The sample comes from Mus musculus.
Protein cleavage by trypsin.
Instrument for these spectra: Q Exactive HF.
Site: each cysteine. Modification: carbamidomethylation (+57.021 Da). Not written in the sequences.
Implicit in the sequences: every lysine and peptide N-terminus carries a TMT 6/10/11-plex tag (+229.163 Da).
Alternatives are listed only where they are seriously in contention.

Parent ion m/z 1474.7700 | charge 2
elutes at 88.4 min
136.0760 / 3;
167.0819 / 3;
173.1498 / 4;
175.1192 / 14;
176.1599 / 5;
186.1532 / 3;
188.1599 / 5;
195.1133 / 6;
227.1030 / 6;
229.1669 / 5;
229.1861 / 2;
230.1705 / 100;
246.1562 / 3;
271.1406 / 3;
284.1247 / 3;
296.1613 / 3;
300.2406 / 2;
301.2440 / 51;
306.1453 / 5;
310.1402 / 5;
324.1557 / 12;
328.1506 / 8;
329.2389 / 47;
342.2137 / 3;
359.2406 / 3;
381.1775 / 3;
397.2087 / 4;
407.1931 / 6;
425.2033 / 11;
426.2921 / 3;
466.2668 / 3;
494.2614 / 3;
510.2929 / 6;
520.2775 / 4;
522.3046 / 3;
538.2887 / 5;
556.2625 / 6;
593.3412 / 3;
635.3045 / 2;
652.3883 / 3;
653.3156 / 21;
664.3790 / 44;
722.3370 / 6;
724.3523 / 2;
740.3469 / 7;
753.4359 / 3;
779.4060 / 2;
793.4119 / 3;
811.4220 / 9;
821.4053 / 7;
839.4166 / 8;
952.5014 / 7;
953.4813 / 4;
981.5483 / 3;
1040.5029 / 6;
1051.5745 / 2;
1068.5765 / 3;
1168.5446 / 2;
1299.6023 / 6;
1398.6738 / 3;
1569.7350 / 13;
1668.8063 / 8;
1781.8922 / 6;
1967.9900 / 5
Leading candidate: VPPETIDSVIVGNVMQSSSDAAYLAR (confidence 99%)
PTMs: only the fixed ones
Formula: C125[13C]4H211N32[15N]O43S
Calculated monoisotopic mass: 2947.5164 Da
Error: +3.1 ppm
Share of listed intensity explained: 78%
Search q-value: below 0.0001
From protein: 3-ketoacyl-CoA thiolase, mitochondrial (Acaa2, Q8BWT1)
Taxon: Mus musculus
Observed mass: 2947.525 Da
Fragment assignments: 175.1192 (y(1)); 246.1562 (y(2)); 359.2406 (y(3)); 522.3046 (y(4)); 593.3412 (y(5)); 664.3790 (y(6)); 779.4060 (y(7)); 1040.5029 (y(10)); 1299.6023 (y(12)); 1398.6738 (y(13)); 1569.7350 (y(15)); 1668.8063 (y(16)); 1781.8922 (y(17)); 1967.9900 (y(19)); 329.2389 (b(1)); 426.2921 (b(2)); 652.3883 (b(4)); 753.4359 (b(5)); 981.5483 (b(7)); 1068.5765 (b(8)); 342.2137 (y(3)-NH3); 301.2440 (a(1)); 195.1133 (internal PP); 227.1030 (internal PE); 271.1406 (internal VGN); 306.1453 (internal AAY); 310.1402 (internal PET-H2O); 324.1557 (internal PPE); 328.1506 (internal PET); 425.2033 (internal PPET); 538.2887 (internal PPETI); 556.2625 (internal PETID); 653.3156 (internal PPETID); 136.0760 (immonium Y); 230.1705 (intact tag)